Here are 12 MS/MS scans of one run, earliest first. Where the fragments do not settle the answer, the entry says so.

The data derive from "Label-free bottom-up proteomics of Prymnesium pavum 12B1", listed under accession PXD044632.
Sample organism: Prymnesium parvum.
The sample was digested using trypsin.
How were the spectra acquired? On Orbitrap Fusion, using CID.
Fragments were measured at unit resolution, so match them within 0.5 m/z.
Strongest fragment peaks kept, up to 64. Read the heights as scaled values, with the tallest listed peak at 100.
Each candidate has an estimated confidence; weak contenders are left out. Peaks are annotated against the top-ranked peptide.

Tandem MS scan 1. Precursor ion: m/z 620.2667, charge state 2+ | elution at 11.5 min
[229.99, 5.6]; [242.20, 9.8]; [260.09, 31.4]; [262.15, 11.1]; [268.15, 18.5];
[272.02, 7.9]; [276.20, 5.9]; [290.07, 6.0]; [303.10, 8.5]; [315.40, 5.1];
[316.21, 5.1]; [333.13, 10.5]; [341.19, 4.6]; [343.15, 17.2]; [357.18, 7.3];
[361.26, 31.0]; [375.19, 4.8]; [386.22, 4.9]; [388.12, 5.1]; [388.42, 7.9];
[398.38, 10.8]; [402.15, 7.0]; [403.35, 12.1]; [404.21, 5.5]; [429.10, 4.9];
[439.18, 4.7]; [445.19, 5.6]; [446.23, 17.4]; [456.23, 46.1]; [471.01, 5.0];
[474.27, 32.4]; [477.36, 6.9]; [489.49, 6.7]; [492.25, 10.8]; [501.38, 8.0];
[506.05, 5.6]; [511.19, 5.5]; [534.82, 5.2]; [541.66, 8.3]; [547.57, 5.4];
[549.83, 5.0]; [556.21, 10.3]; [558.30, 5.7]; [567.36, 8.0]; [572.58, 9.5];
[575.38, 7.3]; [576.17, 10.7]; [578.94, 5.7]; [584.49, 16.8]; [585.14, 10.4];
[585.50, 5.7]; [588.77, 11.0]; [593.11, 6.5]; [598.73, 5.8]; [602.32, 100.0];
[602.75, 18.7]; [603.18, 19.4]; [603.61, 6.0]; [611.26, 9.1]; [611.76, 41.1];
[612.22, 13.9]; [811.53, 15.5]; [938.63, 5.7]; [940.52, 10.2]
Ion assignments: no ion series assigned
Top hit: unidentified
Neutral mass: 1238.519 Da

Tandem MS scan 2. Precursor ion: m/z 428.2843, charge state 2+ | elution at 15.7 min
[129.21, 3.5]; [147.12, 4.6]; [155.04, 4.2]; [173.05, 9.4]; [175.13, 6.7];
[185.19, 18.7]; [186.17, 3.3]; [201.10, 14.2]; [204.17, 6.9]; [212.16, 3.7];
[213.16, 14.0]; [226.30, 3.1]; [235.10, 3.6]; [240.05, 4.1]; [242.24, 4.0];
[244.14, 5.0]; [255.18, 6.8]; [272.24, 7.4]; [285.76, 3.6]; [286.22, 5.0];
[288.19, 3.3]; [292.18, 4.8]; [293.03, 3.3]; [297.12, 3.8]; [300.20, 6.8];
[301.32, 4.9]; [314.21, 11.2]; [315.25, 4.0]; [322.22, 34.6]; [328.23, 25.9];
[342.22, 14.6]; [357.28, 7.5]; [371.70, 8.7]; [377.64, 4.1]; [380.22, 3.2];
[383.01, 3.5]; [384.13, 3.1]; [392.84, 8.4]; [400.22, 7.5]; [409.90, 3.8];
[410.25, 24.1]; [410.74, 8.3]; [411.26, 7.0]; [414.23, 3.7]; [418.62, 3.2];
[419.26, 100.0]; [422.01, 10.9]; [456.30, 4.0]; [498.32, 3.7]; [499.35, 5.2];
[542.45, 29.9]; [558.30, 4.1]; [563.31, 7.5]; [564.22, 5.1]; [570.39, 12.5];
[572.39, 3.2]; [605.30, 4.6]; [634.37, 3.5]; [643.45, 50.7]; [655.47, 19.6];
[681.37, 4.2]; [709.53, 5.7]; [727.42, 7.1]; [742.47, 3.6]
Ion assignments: no ion series assigned
Top hit: not identified
Neutral mass: 854.554 Da

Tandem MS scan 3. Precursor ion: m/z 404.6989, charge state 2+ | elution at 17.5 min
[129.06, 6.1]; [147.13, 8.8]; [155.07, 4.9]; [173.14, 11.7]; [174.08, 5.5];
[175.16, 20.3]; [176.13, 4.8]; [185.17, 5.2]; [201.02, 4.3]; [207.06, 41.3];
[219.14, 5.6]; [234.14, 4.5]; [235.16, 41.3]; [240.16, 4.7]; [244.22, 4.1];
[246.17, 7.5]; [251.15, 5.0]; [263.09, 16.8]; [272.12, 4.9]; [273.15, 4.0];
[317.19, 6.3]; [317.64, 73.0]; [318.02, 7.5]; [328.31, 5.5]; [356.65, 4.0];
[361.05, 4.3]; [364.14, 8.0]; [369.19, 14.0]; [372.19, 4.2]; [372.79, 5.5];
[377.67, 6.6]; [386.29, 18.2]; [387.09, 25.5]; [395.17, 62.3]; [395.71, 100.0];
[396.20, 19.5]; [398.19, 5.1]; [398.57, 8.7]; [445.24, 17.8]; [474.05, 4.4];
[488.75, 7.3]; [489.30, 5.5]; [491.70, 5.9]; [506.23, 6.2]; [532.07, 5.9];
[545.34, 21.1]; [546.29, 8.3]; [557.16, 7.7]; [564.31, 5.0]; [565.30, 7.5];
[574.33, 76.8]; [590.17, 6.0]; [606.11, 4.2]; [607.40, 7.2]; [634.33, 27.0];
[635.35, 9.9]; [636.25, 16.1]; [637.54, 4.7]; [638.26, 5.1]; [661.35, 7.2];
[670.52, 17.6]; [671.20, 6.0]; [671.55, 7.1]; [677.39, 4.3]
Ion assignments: y1 +R = 175.16; y2 +A = 246.17; y3 +A = 317.19; y4 +Q = 445.24; y5 +E = 574.33; b2 +SF = 235.16; b3 +E = 364.14; b6 +QAA = 634.33; b5-H2O = 545.34; a2 = 207.06; parent-H2O(2+) = 395.71; b6 M+1 = 635.35
Top hit: SFEQAAR
Confidence: probable, 95%
Explained intensity: 42% | Bonds covered: 5 of 6 | Species: Prymnesium parvum | Neutral mass: 807.383 Da | Residues whose order the peaks leave open: S1-F2

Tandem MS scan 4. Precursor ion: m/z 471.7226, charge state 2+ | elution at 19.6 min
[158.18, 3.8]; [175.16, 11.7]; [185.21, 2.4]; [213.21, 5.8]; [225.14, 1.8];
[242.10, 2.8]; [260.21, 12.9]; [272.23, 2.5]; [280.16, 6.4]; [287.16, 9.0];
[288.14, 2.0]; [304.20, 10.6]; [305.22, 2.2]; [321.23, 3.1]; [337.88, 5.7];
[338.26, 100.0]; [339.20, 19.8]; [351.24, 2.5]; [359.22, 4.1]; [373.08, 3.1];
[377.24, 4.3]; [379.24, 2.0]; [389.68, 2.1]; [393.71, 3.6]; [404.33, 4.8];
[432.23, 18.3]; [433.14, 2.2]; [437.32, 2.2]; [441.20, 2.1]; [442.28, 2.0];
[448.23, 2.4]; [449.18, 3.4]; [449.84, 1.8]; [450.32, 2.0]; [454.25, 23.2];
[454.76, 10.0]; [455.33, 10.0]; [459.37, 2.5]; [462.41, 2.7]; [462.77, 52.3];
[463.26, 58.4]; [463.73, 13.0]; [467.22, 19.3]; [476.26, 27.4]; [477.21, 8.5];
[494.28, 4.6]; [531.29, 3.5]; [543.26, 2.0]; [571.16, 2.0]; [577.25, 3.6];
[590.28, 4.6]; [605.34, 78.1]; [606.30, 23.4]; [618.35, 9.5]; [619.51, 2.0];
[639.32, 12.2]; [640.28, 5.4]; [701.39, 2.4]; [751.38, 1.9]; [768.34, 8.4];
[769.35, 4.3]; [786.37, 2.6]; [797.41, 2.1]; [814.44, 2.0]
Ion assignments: y1 +R = 175.16; y2 +Y = 338.26; y3 +E = 467.22; y5 +GD = 639.32; b2 +FR = 304.20; b4 +GD = 476.26; b5 +E = 605.34; b6 +Y = 768.34; y1-NH3 = 158.18; y2-NH3 = 321.23; y3-H2O = 449.18; b2-NH3 = 287.16; b6-NH3 = 751.38; a4 = 448.23; parent-H2O(2+) = 462.77; b4 M+1 = 477.21; b5 M+1 = 606.30; y5 M+1 = 640.28; b6 M+1 = 769.35
Top hit: FRGDEYR
Confidence: uncertain, 55%
Neutral mass: 941.431 Da

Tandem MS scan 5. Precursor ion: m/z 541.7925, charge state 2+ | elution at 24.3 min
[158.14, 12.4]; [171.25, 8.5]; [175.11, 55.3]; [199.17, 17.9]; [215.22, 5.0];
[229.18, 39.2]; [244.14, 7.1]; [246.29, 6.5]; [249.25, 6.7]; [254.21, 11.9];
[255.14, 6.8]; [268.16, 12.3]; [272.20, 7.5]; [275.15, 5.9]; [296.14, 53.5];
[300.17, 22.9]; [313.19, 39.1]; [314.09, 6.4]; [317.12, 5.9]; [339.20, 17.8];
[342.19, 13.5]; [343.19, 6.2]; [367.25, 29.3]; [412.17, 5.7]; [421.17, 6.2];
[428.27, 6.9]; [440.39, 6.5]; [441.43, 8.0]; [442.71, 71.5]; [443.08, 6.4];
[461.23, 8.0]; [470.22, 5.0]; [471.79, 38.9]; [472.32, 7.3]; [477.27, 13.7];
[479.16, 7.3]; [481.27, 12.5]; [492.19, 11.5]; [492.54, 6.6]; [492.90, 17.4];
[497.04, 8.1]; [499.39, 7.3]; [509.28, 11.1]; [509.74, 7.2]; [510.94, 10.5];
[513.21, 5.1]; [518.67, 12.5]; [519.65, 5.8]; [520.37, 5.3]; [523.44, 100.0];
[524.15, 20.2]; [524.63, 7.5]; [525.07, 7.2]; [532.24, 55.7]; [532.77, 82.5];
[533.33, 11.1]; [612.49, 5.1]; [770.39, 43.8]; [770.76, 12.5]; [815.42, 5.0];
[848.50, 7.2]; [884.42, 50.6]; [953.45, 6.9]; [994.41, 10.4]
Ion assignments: no ion series assigned
Top hit: no reliable match
Neutral mass: 1081.570 Da

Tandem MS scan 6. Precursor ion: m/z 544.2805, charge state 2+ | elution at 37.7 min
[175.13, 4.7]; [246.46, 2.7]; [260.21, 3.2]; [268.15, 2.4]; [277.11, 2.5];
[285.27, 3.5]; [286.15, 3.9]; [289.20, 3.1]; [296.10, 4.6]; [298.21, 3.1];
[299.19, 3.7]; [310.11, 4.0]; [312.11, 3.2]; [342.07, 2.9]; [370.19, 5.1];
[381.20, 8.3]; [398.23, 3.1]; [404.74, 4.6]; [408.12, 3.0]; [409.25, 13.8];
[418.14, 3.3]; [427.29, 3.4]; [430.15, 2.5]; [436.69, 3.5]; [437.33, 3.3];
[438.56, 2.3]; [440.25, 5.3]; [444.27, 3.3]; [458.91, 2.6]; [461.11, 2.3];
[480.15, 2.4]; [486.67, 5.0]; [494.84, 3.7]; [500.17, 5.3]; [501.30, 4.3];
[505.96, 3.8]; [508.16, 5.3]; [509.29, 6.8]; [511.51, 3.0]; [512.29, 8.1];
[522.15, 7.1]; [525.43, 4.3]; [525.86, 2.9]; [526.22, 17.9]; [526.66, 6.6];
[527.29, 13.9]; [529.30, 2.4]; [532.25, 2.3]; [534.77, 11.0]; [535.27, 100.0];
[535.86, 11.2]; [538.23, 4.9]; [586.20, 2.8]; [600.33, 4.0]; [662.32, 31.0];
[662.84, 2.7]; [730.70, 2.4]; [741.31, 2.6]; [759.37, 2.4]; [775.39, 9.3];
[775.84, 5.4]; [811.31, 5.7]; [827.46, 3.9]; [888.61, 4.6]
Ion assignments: no ion series assigned
Top hit: unidentified
Neutral mass: 1086.546 Da

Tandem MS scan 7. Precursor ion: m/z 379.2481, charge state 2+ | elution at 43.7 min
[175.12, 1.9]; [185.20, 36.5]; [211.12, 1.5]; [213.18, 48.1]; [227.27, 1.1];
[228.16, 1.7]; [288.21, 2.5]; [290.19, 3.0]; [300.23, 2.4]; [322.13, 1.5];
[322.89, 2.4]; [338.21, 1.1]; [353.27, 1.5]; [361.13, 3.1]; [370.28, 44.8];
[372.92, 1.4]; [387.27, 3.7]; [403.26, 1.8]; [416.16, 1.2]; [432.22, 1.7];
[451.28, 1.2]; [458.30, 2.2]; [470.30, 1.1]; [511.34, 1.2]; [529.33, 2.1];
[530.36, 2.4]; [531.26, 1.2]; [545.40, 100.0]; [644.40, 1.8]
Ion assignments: y2 +LR = 288.21; y3 +V = 387.27; y4 +A = 458.30; y5 +S = 545.40; y6(2+) +V = 322.89; b2 +LV = 213.18; b3 +S = 300.23; a2 = 185.20; parent-H2O(2+) = 370.28
Top hit: LVSAVLR
Confidence: probable, 85%
Next best: IVSAVLR [outside chance, 5%]
I/L variants: identical fragment masses.
Explained intensity: 88% | Bonds covered: 5 of 6 | Neutral mass: 756.482 Da | Residues whose order the peaks leave open: L6-R7

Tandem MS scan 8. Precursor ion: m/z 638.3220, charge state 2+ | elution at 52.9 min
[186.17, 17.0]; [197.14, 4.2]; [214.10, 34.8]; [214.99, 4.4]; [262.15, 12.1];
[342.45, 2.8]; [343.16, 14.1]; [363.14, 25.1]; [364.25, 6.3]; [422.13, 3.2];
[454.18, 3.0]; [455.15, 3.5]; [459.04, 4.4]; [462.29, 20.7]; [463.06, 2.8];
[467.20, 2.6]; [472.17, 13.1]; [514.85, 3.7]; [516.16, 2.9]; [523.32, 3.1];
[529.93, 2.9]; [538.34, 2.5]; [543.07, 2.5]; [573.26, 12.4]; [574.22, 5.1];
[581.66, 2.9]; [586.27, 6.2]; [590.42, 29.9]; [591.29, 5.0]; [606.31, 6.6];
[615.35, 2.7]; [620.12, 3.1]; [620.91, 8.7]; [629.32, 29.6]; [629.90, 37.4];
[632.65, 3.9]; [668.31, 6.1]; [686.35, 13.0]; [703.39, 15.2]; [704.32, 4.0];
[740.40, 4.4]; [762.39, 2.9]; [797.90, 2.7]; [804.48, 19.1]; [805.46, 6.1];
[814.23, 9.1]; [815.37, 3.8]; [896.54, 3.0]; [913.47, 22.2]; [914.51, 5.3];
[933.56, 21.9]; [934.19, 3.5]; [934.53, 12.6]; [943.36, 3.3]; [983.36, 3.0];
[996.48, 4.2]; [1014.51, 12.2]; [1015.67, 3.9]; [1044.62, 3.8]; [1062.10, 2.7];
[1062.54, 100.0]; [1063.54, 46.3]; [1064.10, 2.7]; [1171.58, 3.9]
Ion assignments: no ion series assigned
Top hit: no peptide assigned
Neutral mass: 1274.629 Da

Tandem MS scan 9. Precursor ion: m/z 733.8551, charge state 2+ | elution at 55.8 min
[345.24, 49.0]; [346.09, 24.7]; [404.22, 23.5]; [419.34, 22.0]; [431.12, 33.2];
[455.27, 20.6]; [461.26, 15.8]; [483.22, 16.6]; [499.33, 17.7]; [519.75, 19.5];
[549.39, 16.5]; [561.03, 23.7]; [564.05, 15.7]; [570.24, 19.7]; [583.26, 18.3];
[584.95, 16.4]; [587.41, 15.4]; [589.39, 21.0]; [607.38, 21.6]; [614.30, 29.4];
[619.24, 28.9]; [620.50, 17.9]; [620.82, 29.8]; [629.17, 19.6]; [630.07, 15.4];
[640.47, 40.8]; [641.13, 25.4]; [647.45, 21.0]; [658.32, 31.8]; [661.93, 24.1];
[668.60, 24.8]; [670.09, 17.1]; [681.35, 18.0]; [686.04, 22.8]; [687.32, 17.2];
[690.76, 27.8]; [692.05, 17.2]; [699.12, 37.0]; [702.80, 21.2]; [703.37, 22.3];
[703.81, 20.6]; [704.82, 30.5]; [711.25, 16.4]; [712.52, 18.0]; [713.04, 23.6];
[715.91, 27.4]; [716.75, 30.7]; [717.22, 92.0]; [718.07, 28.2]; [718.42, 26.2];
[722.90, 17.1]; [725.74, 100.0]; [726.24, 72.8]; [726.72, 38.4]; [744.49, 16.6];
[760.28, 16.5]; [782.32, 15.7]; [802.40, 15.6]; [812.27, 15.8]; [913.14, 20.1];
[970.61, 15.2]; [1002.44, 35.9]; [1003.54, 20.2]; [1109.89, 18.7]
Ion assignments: no ion series assigned
Top hit: none found
Neutral mass: 1465.696 Da

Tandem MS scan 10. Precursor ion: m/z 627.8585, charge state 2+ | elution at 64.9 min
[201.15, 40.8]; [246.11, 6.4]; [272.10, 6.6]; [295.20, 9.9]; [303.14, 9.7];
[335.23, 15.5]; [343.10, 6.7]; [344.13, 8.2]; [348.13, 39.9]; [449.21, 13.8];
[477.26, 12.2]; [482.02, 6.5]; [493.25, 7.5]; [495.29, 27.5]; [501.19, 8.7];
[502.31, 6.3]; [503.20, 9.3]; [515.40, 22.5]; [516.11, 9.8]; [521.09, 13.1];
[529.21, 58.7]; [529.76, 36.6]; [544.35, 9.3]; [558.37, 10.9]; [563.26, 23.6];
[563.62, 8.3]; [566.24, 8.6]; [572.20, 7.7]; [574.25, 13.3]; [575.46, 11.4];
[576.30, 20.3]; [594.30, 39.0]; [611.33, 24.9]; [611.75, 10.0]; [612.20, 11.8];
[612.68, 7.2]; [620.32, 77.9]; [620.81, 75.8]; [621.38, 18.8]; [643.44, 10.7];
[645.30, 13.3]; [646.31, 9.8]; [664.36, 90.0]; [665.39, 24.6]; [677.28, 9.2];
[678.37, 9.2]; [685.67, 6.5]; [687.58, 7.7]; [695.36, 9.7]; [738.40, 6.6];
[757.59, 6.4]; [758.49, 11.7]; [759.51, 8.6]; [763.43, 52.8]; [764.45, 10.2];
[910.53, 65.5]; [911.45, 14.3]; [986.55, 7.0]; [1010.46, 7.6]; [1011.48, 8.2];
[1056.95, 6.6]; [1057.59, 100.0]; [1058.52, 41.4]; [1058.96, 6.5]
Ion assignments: y5 = 544.35; y6 +V = 643.44; b2 +AE = 201.15; b3 +A = 272.10; b4 +A = 343.10; b10 = 910.53; b6-H2O = 495.29; b7-H2O = 594.30; b10 M+1 = 911.45
Top hit: AEAAAVVVQAAVR
Confidence: outside chance, 35%
Next best: QLSAVIAASAAPR [outside chance, 10%]
Different peptides fit this precursor.
Neutral mass: 1253.702 Da

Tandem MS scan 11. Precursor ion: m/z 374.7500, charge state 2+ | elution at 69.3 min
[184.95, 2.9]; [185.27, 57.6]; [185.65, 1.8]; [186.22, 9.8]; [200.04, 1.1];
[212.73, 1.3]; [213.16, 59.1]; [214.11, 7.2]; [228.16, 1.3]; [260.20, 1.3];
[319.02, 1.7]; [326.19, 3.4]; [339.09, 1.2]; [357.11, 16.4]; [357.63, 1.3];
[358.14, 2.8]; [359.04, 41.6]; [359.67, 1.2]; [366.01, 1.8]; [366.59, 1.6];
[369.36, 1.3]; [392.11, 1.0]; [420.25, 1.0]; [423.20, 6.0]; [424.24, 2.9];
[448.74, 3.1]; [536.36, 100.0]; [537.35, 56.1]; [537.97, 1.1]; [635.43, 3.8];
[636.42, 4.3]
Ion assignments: no ion series assigned
Top hit: not identified
Neutral mass: 747.485 Da

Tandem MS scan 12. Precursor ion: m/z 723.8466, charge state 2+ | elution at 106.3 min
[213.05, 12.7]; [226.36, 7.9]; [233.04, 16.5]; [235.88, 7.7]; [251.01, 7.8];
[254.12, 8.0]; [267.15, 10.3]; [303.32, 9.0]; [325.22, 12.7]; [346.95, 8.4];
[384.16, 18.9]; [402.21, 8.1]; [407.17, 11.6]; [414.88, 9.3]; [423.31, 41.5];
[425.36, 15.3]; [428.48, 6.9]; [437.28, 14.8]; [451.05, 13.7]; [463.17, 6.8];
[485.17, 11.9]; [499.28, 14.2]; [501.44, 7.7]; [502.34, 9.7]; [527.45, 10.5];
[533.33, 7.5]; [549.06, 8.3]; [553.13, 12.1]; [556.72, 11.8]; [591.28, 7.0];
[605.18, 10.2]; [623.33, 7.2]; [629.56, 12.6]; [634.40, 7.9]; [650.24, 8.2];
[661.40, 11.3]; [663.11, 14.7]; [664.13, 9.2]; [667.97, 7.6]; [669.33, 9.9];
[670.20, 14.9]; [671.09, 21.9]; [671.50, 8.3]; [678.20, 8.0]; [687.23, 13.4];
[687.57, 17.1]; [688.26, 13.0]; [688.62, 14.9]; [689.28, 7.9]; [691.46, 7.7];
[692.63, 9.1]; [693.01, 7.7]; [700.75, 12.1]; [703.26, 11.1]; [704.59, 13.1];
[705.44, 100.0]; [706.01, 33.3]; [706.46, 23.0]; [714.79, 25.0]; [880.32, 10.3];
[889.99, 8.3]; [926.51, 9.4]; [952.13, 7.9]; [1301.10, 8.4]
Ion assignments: no ion series assigned
Top hit: unassigned
Neutral mass: 1445.679 Da